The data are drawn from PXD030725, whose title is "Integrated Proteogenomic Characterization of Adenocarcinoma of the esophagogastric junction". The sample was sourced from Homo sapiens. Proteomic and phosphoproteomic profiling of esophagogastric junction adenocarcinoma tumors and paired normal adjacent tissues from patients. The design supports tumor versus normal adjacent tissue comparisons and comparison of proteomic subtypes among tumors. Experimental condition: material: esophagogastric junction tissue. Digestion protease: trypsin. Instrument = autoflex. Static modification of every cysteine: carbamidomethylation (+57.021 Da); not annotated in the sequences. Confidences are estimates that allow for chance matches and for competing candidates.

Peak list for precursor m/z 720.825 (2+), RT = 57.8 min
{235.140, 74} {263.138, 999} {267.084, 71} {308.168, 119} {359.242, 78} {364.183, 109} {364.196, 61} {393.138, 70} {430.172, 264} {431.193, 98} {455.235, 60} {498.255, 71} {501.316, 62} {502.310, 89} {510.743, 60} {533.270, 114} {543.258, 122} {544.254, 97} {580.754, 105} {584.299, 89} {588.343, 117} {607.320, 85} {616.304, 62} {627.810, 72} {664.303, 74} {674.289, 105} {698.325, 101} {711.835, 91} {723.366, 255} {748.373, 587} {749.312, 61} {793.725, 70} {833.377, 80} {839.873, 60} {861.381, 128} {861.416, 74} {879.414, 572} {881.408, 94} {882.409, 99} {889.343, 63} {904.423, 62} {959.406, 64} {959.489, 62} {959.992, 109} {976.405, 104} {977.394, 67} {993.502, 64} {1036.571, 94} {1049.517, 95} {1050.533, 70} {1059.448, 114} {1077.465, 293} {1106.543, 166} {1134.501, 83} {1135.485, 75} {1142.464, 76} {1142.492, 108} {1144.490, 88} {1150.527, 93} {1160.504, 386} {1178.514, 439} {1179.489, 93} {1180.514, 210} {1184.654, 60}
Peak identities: 263.138 is y2, 1178.514 is b10, 1160.504 is b10-H2O, 1077.465 is b9, 861.381 is b7, 308.168 is b3, 1059.448 is b9-H2O, 364.183 is y3, 580.754 is b10-H2O²⁺, 976.405 is b8, 698.325 is b6, 431.193 is b7²⁺, 455.235 is b4
Candidate peptides:
- GIHFQDYDTTPF (prob. 99%)
PTMs: none | Monoisotopic mass: 1439.6357 Da | Matched intensity: 35% | Backbone bonds with an ion: 7 of 11 | Source protein: 15-hydroxyprostaglandin dehydrogenase [NAD(+)] (HPGD, P15428) | Observed mass: 1439.635 Da | Residues whose order the peaks leave open: G1-H3, Q5-D6, P11-F12